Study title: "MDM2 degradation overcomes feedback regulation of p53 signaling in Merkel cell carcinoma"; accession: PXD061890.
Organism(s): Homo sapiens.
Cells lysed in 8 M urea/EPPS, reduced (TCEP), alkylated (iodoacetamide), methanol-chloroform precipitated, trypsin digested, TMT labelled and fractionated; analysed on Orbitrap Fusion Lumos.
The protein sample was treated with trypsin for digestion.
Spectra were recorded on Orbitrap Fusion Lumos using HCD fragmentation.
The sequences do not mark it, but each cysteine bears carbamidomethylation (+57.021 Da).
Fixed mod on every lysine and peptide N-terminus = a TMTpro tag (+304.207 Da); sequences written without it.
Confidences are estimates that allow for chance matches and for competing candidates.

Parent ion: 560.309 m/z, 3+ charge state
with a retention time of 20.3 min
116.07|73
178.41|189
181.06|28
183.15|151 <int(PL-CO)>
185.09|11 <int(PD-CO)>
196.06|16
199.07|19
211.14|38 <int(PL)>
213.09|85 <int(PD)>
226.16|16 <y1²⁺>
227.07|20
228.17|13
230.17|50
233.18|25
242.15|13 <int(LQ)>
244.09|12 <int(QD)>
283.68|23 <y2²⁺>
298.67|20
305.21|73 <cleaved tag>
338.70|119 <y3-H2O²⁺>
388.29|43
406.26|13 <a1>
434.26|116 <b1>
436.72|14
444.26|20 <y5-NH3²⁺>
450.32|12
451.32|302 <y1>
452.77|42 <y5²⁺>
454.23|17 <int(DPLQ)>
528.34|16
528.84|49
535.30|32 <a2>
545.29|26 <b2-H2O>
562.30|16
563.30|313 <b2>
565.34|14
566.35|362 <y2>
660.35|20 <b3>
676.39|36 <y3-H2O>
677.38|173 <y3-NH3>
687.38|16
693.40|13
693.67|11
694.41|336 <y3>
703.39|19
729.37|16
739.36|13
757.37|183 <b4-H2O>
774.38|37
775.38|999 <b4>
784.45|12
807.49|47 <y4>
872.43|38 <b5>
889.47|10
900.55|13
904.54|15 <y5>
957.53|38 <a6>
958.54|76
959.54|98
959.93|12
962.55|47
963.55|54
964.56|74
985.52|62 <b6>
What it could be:
1) EEPDPLQDK	99%
Modifications: only the fixed ones
Molecular formula: C61[13C]14H121N13[15N]4O25
Theoretical neutral mass: 1677.9071 Da
Share of listed intensity explained: 77%
Backbone bonds with an ion: 8 of 8
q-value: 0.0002
Observed mass: 1677.905 Da